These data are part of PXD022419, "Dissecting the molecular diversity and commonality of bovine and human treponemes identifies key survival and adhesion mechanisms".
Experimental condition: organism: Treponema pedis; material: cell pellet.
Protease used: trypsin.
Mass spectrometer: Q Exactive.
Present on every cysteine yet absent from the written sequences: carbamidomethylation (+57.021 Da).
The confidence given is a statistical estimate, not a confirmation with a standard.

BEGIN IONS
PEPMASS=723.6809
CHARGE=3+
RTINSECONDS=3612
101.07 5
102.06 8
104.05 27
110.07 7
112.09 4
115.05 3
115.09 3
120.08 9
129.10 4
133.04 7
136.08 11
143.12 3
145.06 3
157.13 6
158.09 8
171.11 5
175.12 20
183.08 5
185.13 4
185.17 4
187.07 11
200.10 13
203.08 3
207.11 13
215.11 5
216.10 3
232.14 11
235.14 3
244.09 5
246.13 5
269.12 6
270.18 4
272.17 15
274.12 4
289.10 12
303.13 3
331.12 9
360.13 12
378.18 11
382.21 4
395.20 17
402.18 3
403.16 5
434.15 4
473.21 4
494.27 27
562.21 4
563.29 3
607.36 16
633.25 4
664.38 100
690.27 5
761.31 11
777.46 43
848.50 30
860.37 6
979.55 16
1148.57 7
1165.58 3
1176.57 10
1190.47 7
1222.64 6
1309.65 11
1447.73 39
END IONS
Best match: AQCLCGAVSGGEMALGIVYGR
Confidence in the match: very high, 99%
Precursor mass error: +1.5 ppm | Bond coverage: 17 of 20 | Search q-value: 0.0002 | Residues the ladder does not order: A1-Q2, G10-E12
Marked peaks:
y1 +R: 175.12
y2 +G: 232.14
y3 +Y: 395.20
y4 +V: 494.27
y5 +I: 607.36
y6 +G: 664.38
y7 +L: 777.46
y8 +A: 848.50
y9 +M: 979.55
y12 +GGE: 1222.64
y13 +S: 1309.65
b2 +AQ: 200.10
b3 +C: 360.13
b4 +L: 473.21
b5 +C: 633.25
b6 +G: 690.27
b7 +A: 761.31
b8 +V: 860.37
y1-NH3: 158.09
y2-NH3: 215.11
y3-NH3: 378.18
y11-NH3: 1148.57
b2-NH3: 183.08
int GG: 115.05
int AV-CO: 143.12
int SG: 145.06
int AL-CO: 157.13
int AV: 171.11
int AL: 185.13
int GE: 187.07
int MA: 203.08
int GGE: 244.09
int CL-CO: 246.13
int GIV: 270.18
int CL: 274.12
int QC: 289.10
int SGGE: 331.12
int QCL: 402.18
int CLC: 434.15
int QCLC: 562.21
imm. Q: 101.07
imm. E: 102.06
imm. M: 104.05
imm. R-NH3: 112.09
imm. C(cam): 133.04
imm. Y: 136.08